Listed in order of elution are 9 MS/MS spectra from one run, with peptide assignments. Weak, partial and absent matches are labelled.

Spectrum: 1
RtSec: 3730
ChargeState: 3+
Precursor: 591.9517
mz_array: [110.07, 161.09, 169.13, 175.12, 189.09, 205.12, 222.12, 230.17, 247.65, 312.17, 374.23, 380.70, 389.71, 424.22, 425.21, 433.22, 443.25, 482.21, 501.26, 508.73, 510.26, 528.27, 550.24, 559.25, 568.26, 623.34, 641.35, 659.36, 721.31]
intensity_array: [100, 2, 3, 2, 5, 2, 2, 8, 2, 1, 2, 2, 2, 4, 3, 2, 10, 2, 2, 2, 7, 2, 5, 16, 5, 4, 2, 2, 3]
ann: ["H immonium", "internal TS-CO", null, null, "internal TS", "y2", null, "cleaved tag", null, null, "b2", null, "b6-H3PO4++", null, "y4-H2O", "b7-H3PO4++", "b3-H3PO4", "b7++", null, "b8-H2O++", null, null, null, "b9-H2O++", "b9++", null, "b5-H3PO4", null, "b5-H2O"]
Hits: {"[TMT6plex]-GSS[Phospho]PTHSATPVHTSV": "highly likely"}
Chemical formula: C69[13C]4H118N20[15N]O28P
Species: Mus musculus

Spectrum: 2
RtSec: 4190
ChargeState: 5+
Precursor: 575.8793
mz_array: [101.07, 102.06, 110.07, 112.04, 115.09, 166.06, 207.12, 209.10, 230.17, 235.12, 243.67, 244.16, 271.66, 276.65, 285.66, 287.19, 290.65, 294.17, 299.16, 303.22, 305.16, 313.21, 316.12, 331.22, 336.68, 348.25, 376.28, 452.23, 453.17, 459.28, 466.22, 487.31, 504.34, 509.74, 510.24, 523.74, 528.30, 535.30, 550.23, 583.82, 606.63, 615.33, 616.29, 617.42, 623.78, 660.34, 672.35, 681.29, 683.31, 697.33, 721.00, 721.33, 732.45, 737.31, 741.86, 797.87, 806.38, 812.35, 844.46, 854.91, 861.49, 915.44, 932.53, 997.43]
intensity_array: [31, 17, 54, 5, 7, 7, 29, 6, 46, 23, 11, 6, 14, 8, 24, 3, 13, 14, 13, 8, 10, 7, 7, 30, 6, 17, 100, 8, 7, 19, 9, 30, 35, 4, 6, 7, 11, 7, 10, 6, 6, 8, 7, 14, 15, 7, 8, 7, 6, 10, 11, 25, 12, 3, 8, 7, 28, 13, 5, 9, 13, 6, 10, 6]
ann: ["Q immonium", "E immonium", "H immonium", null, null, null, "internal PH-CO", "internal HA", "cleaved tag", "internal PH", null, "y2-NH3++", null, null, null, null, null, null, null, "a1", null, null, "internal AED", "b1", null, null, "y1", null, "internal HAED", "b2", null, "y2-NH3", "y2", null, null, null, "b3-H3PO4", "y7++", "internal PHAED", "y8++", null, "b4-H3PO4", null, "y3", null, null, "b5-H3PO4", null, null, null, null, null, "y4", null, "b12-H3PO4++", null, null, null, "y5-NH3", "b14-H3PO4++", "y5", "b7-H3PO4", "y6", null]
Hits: {"[TMT6plex]-TQS[Phospho]SGQDGRPQEEPHAEDLQK[TMT6plex]": "more likely than not", "[TMT6plex]-TQSS[Phospho]GQDGRPQEEPHAEDLQK[TMT6plex]": "less likely"}
Species: Mus musculus

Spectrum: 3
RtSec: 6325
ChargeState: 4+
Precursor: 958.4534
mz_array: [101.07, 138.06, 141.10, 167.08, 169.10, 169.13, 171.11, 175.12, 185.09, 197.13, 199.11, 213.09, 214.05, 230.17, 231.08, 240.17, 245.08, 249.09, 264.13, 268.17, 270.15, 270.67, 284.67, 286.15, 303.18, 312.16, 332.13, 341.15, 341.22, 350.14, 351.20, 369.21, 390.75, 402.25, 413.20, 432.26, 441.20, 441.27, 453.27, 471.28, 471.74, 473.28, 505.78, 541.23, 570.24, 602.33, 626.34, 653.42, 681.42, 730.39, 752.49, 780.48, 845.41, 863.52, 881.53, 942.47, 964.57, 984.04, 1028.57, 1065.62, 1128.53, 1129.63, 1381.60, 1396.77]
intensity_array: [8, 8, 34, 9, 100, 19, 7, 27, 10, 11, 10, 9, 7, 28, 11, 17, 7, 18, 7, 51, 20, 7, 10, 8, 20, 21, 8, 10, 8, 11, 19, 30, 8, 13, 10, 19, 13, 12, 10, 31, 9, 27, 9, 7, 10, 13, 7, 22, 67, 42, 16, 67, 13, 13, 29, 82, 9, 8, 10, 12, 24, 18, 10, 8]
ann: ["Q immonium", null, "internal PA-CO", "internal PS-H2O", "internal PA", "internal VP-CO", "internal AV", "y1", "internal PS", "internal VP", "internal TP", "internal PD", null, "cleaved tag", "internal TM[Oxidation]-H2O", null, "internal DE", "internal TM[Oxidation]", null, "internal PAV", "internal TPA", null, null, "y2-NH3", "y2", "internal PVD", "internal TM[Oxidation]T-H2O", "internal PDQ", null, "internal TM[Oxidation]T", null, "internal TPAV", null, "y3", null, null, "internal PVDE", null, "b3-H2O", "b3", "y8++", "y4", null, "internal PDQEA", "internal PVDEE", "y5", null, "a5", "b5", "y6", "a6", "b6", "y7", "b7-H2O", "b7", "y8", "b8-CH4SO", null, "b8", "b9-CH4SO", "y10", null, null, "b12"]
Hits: {"[TMT6plex]-GPSPLVTM[Oxidation]TPAVPAVT[Phospho]PVDEESSDGEPDQEAVQR": "about even", "[TMT6plex]-GPSPLVTM[Oxidation]TPAVPAVTPVDEESS[Phospho]DGEPDQEAVQR": "less likely", "[TMT6plex]-GPSPLVTM[Oxidation]TPAVPAVTPVDEES[Phospho]SDGEPDQEAVQR": "less likely"}
Species: Mus musculus

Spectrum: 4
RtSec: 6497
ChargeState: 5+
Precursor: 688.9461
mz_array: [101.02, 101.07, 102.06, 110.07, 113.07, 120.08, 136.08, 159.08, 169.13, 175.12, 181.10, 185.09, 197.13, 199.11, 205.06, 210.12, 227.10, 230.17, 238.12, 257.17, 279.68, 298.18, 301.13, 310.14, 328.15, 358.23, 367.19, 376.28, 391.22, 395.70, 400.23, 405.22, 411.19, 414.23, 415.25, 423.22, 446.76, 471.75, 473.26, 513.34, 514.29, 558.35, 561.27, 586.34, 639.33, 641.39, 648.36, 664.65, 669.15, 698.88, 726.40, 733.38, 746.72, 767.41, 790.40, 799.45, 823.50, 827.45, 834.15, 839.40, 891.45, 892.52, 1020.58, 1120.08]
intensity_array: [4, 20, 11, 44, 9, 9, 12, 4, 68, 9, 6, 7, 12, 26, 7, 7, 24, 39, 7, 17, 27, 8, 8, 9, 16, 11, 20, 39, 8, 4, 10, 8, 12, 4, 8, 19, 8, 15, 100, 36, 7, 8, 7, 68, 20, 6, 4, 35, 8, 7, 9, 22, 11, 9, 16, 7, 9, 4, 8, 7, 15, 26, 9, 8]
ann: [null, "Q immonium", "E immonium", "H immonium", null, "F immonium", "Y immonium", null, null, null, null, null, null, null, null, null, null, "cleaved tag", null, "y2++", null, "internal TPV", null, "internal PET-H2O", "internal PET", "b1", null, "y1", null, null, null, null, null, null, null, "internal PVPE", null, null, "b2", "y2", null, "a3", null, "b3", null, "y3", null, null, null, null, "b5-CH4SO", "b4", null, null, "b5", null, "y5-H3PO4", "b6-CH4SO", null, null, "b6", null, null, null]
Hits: {"[TMT6plex]-QDIM[Oxidation]GTPVPETTLYHTFQQSS[Phospho]LQHK[TMT6plex]": "about even", "[TMT6plex]-QDIM[Oxidation]GTPVPETTLYHTFQQS[Phospho]SLQHK[TMT6plex]": "less likely", "[TMT6plex]-QDIM[Oxidation]GTPVPETTLY[Phospho]HTFQQSSLQHK[TMT6plex]": "less likely", "[TMT6plex]-QDIM[Oxidation]GTPVPETTLYHT[Phospho]FQQSSLQHK[TMT6plex]": "less likely"}

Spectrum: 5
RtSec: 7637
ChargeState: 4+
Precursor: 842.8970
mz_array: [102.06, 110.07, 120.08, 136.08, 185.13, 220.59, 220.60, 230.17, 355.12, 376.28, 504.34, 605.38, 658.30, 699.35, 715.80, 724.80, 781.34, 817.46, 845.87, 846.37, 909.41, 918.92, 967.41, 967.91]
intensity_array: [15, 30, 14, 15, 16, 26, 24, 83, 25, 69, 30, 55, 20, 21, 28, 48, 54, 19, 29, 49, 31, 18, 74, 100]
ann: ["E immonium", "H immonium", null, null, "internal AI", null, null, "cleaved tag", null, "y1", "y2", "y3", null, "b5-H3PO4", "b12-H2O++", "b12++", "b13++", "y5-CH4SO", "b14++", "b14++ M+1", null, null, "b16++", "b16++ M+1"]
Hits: {"[TMT6plex]-SEPSS[Phospho]PDHGSSAIEQDLAALDAEM[Oxidation]TQK[TMT6plex]": "about even", "[TMT6plex]-SEPS[Phospho]SPDHGSSAIEQDLAALDAEM[Oxidation]TQK[TMT6plex]": "less likely", "[TMT6plex]-S[Phospho]EPSSPDHGSSAIEQDLAALDAEM[Oxidation]TQK[TMT6plex]": "less likely"}

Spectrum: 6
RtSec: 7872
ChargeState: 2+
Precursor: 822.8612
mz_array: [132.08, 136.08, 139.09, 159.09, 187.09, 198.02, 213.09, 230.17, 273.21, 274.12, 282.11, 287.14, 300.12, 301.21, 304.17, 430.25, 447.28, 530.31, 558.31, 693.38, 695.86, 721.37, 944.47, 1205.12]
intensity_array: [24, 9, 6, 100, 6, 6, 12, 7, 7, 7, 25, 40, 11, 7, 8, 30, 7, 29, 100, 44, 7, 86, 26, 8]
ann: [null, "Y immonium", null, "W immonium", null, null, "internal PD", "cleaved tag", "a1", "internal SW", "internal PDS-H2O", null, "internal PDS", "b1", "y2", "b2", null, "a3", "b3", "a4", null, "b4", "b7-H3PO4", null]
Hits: {"[TMT6plex]-AEQYPGS[Phospho]PDSWV": "highly likely"}
Chemical formula: C68[13C]4H103N15[15N]O26P
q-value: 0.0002
Species: Mus musculus

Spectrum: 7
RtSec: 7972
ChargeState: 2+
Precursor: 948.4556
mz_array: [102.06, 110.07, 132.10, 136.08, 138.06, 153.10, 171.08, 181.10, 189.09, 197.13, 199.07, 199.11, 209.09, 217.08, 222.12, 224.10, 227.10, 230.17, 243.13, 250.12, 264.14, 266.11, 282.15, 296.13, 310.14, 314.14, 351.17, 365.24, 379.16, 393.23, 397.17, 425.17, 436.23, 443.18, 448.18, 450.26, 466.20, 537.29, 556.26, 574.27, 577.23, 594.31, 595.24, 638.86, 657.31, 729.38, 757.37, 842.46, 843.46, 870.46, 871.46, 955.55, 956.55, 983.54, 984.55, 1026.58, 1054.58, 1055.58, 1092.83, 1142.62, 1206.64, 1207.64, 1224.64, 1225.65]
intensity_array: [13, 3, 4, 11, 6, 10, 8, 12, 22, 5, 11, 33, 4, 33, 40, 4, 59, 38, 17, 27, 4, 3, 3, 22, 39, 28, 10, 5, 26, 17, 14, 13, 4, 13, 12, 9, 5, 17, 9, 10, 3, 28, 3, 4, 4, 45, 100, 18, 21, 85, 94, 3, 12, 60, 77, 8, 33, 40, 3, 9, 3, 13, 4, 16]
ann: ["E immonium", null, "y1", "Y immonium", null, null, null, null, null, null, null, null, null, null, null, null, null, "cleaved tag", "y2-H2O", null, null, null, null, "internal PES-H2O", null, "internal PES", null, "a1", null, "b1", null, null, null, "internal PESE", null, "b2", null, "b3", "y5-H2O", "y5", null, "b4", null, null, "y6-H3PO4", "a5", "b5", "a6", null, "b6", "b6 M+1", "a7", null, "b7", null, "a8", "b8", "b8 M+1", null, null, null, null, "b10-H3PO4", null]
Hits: {"[TMT6plex]-YGSGYLLAST[Phospho]PESEL": "highly likely", "[TMT6plex]-YGSGYLLAS[Phospho]TPESEL": "less likely"}
Chemical formula: C79[13C]4H128N16[15N]O31P
Species: Mus musculus

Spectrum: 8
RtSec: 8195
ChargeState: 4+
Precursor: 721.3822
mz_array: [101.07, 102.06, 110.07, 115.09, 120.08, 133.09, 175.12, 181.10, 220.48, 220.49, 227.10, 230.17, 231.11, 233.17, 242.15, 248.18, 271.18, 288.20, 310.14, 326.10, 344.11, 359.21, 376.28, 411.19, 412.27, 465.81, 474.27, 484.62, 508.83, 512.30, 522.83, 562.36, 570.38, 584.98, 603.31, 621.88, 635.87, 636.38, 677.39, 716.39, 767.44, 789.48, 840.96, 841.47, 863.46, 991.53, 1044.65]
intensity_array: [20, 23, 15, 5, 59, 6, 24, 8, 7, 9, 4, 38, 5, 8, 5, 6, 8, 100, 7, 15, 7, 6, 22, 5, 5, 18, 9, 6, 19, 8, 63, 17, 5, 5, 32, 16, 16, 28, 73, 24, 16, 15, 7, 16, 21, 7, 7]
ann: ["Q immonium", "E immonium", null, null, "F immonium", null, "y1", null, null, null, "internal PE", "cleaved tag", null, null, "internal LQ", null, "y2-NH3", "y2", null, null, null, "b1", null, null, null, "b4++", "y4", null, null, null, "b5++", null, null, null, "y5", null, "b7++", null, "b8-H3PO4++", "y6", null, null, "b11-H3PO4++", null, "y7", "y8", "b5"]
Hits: {"[TMT6plex]-ELTK[TMT6plex]NPET[Phospho]PTELQFIEADLR": "highly likely"}
Chemical formula: C119[13C]8H207N28[15N]2O43P
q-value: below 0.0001
Species: Mus musculus

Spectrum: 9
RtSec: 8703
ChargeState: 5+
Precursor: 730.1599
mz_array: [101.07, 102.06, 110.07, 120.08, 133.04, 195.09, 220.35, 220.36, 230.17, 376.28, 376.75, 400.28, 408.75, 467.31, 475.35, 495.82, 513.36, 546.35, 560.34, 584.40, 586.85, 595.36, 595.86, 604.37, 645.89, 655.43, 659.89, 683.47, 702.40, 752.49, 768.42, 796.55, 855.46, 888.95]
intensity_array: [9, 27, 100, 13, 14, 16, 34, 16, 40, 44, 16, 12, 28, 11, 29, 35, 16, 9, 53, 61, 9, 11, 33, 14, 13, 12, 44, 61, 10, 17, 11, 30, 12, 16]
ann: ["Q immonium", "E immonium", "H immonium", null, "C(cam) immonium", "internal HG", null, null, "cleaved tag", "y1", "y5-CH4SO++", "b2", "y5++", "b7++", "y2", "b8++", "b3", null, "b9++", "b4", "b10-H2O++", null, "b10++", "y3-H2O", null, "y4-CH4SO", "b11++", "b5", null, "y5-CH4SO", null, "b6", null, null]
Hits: {"[TMT6plex]-LGLAVIHGEAQC[Carbamidomethyl]TELDM[Oxidation]DDGRHS[Phospho]PPM[Oxidation]VK[TMT6plex]": "more likely than not", "[TMT6plex]-LGLAVIHGEAQC[Carbamidomethyl]T[Phospho]ELDM[Oxidation]DDGRHSPPM[Oxidation]VK[TMT6plex]": "less likely"}
Species: Mus musculus

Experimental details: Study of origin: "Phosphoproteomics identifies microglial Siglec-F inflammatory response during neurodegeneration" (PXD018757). organism=Mus musculus. Conditions of this sample: method: TMT labelled, phosphopeptide enrichment, LC-MS/MS. Proteins were cut into peptides with trypsin. Fragmentation method: HCD.